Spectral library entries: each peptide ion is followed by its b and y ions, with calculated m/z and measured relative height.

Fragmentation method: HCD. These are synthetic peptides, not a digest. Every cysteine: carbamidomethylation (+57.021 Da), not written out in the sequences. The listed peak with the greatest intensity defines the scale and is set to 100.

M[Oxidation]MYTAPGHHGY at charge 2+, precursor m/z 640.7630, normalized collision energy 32
BEGIN PEAKS
182.0812 : 19 y1
279.0832 : 45 b2
376.1616 : 35 y3
442.1465 : 11 b3
513.2205 : 10 y4
570.2419 : 5 y5
667.2947 : 100 y6
738.3318 : 33 y7
839.3795 : 35 y8
1002.4428 : 57 y9
END PEAKS

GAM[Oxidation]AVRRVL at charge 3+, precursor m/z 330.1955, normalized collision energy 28
BEGIN PEAKS
129.0659 : 20 b2
132.1019 : 4 y1
231.1703 : 1 y2
272.1899 : 2 y4++
276.1013 : 2 b3
321.7241 : 10 y5++
357.2427 : 77 y6++
387.2714 : 2 y3
430.7604 : 100 y7++
466.2789 : 12 y8++
END PEAKS

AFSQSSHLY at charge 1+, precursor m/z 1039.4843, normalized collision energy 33
BEGIN PEAKS
219.1128 : 15 b2
295.1652 : 7 y2
306.1448 : 5 b3
432.2242 : 72 y3
434.2034 : 6 b4
519.2562 : 25 y4
521.2354 : 10 b5
606.2882 : 26 y5
608.2675 : 12 b6
734.3468 : 7 y6
745.3264 : 100 b7
821.3788 : 20 y7
858.4105 : 71 b8
968.4472 : 5 y8
END PEAKS

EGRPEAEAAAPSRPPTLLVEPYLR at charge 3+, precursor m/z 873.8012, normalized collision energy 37
BEGIN PEAKS
175.1190 : 72 y1
187.0713 : 2 b2
288.2030 : 6 y2
343.1725 : 61 b3
385.1774 : 3 b7++
420.6960 : 6 b8++
440.2252 : 2 b4
451.2664 : 1 y3
456.2145 : 6 b9++
491.7331 : 3 b10++
548.3191 : 100 y4
569.2678 : 17 b5
583.7755 : 1 b12++
600.8530 : 3 y10++
649.3793 : 25 y11++
661.8260 : 28 b13++
677.3617 : 8 y5
727.4299 : 2 y12++
769.3475 : 13 b7
776.4301 : 12 y6
809.4026 : 4 b16++
819.4723 : 14 y14++
840.3846 : 10 b8
854.9908 : 8 y15++
865.9446 : 12 b17++
889.5142 : 14 y7
890.5094 : 17 y16++
911.4218 : 17 b9
922.4867 : 13 b18++
926.0280 : 24 y17++
972.0209 : 11 b19++
982.4589 : 31 b10
990.5493 : 11 y18++
1002.5983 : 10 y8
1026.0679 : 17 y19++
1036.5422 : 32 b20++
1085.0686 : 2 b21++
1103.6459 : 7 y9
1139.1155 : 32 y21++
1166.6002 : 10 b22++
1200.6987 : 15 y10
1223.1422 : 2 b23++
1297.7515 : 55 y11
END PEAKS

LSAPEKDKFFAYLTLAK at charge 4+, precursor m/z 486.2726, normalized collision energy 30
BEGIN PEAKS
147.1128 : 28 y1
201.1234 : 40 b2
218.1499 : 39 y2
331.2340 : 18 y3
432.2816 : 72 y4
545.3657 : 30 y5
557.6432 : 100 y14+++
581.3223 : 13 y15+++
610.3329 : 22 y16+++
708.4291 : 34 y6
722.9136 : 8 y12++
779.4662 : 18 y7
787.4349 : 6 y13++
835.9612 : 32 y14++
926.5346 : 7 y8
END PEAKS

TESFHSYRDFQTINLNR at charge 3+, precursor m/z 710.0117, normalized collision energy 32
BEGIN PEAKS
175.1190 : 14 y1
231.0975 : 43 b2
289.1619 : 3 y2
318.1296 : 18 b3
402.2459 : 5 y3
465.1980 : 1 b4
504.7303 : 1 b8++
516.2889 : 20 y4
562.2438 : 8 b9++
602.2569 : 6 b5
629.3729 : 14 y5
635.7780 : 5 b10++
638.8415 : 6 y10++
699.8073 : 10 b11++
720.3731 : 20 y11++
730.4206 : 24 y6
750.3311 : 8 b12++
763.8892 : 100 y12++
806.8732 : 2 b13++
832.4186 : 88 y13++
858.4792 : 7 y7
863.8947 : 4 b14++
905.9528 : 23 y14++
949.4688 : 83 y15++
1005.5476 : 11 y8
1013.9901 : 6 y16++
1120.5746 : 7 y9
1270.5487 : 2 b10
END PEAKS

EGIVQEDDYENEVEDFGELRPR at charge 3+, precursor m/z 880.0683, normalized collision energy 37
BEGIN PEAKS
175.1190 : 19 y1
187.0713 : 99 b2
271.1821 : 10 y4++
272.1717 : 55 y2
300.1554 : 74 b3
364.2141 : 3 y6++
399.2238 : 6 b4
428.2728 : 7 y3
437.7483 : 75 y7++
495.2618 : 17 y8++
541.3569 : 36 y4
559.7831 : 9 y9++
609.3173 : 20 y10++
670.3995 : 5 y5
673.8386 : 10 y11++
727.4210 : 11 y6
730.8600 : 41 y12++
795.3813 : 23 y13++
874.4894 : 97 y7
876.9130 : 100 y14++
934.4265 : 49 y15++
989.5163 : 12 y8
991.9399 : 31 y16++
1056.4613 : 44 y17++
1118.5588 : 9 y9
1120.4906 : 23 y18++
1170.0248 : 22 y19++
1217.6273 : 7 y10
1346.6699 : 3 y11
1460.7129 : 5 y12
END PEAKS

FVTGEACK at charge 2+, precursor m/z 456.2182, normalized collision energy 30
BEGIN PEAKS
147.1128 : 18 y1
247.1441 : 20 b2
307.1435 : 17 y2
378.1806 : 16 y3
564.2446 : 16 y5
665.2923 : 100 y6
764.3607 : 15 y7
END PEAKS

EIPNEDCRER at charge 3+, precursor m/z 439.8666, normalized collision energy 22
BEGIN PEAKS
175.1190 : 1 y1
243.1339 : 4 b2
310.6503 : 7 y4++
368.1638 : 1 y5++
432.6851 : 2 y6++
489.7065 : 6 y7++
538.2329 : 100 y8++
594.7750 : 1 y9++
620.2933 : 1 y4
978.4058 : 1 y7
END PEAKS

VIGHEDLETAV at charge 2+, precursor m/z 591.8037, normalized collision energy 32
BEGIN PEAKS
118.0863 : 49 y1
189.1234 : 80 y2
213.1598 : 15 b2
290.1711 : 14 y3
326.1585 : 8 b6++
407.2401 : 16 b4
447.2218 : 9 b8++
497.7456 : 8 b9++
536.2827 : 26 b5
651.3097 : 58 b6
764.3937 : 61 b7
893.4363 : 100 b8
994.4840 : 44 b9
1065.5211 : 18 b10
END PEAKS